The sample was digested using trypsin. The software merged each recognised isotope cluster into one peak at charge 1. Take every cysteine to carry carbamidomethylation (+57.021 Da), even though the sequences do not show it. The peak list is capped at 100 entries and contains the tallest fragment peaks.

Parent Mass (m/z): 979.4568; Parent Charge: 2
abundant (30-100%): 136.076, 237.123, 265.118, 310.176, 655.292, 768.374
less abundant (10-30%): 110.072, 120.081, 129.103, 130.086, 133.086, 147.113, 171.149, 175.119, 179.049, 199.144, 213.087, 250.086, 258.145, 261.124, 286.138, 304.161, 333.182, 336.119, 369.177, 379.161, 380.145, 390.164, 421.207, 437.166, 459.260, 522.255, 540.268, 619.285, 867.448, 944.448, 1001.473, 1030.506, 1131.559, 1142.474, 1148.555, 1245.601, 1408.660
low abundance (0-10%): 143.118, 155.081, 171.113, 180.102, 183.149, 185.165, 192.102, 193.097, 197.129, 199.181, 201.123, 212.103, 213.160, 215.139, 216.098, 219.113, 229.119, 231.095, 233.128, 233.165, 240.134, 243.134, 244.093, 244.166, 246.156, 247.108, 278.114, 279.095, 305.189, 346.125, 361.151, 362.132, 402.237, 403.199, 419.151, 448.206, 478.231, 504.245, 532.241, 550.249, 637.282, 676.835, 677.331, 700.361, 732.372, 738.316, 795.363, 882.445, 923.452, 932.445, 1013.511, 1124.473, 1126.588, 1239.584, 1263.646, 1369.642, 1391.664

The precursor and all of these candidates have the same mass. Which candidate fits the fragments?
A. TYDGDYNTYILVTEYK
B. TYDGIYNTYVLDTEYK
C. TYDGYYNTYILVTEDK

The answer is TYDGIYNTYVLDTEYK, option B. b and y ions that find a matching peak: 6 for A, 14 for B and 4 for C.

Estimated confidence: very high
Annotated peaks: 129.10 y1-H2O | 130.09 y1-NH3 | 136.08 immonium Y | 143.12 int. GI-CO | 147.11 y1 | 171.11 int. GI | 185.17 int. VL-CO | 201.12 int. LD-CO | 213.09 int. TE-H2O | 213.16 int. VL | 216.10 int. NT | 229.12 int. LD | 231.10 int. TE | 237.12 a2 | 247.11 b2-H2O | 265.12 b2 | 278.11 int. YN | 279.10 int. YD | 286.14 int. DGI | 310.18 y2 | 336.12 int. YDG | 346.13 int. DTE | 361.15 int. YNT-H2O | 362.13 b3-H2O | 379.16 int. YNT | 380.15 b3 | 419.15 b4-H2O | 421.21 y3-H2O | 437.17 b4 | 478.23 int. NTYV | 522.26 y4-H2O | 532.24 b5-H2O | 540.27 y4 | 550.25 b5 | 637.28 y5-H2O | 655.29 y5 | 768.37 y6 | 867.45 y7 | 1030.51 y8 | 1131.56 y9 | 1245.60 y10 | 1408.66 y11